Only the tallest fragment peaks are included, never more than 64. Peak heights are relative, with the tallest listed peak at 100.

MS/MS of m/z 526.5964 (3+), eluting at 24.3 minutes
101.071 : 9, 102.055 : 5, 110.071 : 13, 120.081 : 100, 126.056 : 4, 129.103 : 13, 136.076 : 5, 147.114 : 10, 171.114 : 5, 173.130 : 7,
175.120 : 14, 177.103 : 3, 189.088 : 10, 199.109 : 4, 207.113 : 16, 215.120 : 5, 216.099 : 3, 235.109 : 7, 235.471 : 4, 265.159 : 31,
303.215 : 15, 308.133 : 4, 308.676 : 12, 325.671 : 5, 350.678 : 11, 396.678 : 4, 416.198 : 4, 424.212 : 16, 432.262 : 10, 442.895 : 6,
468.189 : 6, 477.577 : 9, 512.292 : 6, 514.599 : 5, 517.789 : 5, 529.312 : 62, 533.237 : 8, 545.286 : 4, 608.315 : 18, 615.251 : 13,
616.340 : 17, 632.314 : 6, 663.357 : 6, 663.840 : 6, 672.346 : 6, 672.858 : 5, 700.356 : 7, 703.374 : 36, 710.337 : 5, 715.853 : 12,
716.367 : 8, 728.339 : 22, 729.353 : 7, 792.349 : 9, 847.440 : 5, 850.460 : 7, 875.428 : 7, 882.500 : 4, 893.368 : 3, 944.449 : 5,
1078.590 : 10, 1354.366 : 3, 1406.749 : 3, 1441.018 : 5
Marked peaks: immonium Q at 101.07, immonium E at 102.06, immonium H at 110.07, immonium F at 120.08, y1 at 175.12, a2 at 207.11, int SQ at 216.10, b2 at 235.11, y4++ at 265.16, y2 at 303.22, b5++ at 308.13, y5++ at 308.68, y3 at 432.26, int SQHD at 468.19, y12+++ at 477.58, y4-NH3 at 512.29, y4 at 529.31, y10++ at 608.32, b5 at 615.25, y5 at 616.34, y11++ at 672.35, y6 at 703.37, b6-H2O at 710.34, y12++ at 715.85, b6 at 728.34
Suggested sequence: FSQHDLFSSPEKR (very high)
Modified residues: none
Backbone bonds with an ion: 11 of 12
Protein: Thyroglobulin (TG, P01266)
Location: 383-395
Precursor neutral mass: 1576.767 Da

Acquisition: This one is from Homo sapiens. The fragments were produced by HCD.